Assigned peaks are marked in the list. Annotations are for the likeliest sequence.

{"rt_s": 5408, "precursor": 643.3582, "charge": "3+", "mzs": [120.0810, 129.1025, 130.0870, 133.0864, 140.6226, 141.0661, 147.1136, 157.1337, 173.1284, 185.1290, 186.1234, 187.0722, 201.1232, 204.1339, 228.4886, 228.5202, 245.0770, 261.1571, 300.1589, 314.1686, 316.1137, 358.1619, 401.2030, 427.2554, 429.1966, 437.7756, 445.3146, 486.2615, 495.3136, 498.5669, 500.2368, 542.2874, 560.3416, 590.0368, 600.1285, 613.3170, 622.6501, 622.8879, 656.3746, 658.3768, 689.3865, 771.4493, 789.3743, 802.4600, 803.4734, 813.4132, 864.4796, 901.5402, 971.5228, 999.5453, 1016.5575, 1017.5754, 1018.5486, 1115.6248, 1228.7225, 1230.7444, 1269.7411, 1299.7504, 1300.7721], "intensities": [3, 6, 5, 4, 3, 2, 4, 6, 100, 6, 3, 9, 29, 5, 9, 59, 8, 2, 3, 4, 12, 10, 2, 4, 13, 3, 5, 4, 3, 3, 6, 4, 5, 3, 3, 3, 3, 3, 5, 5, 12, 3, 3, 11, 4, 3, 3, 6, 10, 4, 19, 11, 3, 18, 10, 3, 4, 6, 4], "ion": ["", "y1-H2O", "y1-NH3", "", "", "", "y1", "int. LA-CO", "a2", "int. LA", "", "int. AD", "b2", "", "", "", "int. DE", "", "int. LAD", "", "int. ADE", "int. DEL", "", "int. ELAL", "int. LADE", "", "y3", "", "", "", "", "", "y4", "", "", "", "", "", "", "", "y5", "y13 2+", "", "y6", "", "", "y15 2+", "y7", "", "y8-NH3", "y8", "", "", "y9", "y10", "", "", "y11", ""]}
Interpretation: SLADELALVDVLEDK[+57.0215]LK
Confidence in the match: 70%
Other contenders: something unlisted [30%]

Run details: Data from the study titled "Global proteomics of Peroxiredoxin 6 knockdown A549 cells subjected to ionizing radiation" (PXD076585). The material is from Homo sapiens. Protein digestion was performed with trypsin. The measurements used Orbitrap Exploris 480 as the mass spectrometer and HCD for fragmentation.